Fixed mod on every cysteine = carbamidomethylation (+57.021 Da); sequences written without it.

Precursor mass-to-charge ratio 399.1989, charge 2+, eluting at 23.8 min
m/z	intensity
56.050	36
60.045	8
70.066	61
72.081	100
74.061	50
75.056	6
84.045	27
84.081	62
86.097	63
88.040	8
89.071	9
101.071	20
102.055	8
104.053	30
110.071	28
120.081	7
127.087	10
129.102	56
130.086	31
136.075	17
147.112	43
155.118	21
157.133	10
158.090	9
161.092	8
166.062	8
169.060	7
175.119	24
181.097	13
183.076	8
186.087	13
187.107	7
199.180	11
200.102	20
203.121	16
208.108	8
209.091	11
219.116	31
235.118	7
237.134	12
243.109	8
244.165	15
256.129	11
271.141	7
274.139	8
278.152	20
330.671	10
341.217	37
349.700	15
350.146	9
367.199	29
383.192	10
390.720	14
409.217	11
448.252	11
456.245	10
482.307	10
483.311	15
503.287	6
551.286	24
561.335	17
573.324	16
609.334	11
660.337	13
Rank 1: M[Oxidation]VSSVMK
Reliability: highly likely, 95%
Could also be: none close
Mods: oxidation on M1; Theoretical neutral mass: 796.3823 Da; Stretches of unproven order: M1-V2, S3-V5
Fragment ions: 147.112 -> y1; 278.152 -> y2; 551.286 -> y5; 129.102 -> y1-H2O; 130.086 -> y1-NH3; 456.245 -> b5-CH4SO; 219.116 -> a2; 367.199 -> precursor-CH4SO 2+; 256.129 -> internal VSS-H2O; 274.139 -> internal VSS; 60.045 -> imm(S); 72.081 -> imm(V); 84.081 -> imm(K-NH3); 104.053 -> imm(M)

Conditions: Sample from Mus musculus. Recorded for this sample: material: whole brain; genotype: wild type (Grb2 fl/fl control). The proteins were cleaved with trypsin. Mass spectrometer: Q Exactive Plus. Fragmentation method: HCD.